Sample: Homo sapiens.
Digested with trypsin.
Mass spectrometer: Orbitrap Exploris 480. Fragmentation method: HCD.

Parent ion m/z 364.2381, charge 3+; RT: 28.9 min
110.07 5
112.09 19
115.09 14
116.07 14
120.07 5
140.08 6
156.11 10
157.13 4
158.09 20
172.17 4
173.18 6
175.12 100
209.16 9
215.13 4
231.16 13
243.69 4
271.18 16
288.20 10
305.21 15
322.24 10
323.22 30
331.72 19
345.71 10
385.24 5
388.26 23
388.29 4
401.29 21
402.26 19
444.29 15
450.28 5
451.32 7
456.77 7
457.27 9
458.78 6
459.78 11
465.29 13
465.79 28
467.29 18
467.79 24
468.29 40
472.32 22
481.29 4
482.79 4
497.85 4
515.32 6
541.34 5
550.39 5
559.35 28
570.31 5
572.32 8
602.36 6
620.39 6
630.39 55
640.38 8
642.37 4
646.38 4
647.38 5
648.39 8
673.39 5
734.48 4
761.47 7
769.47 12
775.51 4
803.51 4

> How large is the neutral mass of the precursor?
Subtract 1.00728 from the m/z and multiply the result by 3: 1089.692 Da.

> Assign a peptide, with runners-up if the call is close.
(+304.21)-RASAILR (prob. 98%)

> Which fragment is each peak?
175.12 y1
288.20 y2
401.29 y3
472.32 y4
559.35 y5
630.39 y6
231.16 b1^2+
345.71 b4^2+
803.51 b5
402.26 b5^2+
158.09 y1-17
271.18 y2-17
541.34 y5-18
515.32 b2-17
602.36 b3-17
673.39 b4-17
775.51 a5
112.09 imm. R-17
305.21 whole tag

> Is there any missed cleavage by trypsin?
1 in total, after R1.

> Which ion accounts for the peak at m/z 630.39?
m/z 630.39 is due to y6, that is, the last 6 residues (ASAILR), charge 1+.

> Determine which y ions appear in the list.
y1, y2, y3, y4, y5 and y6.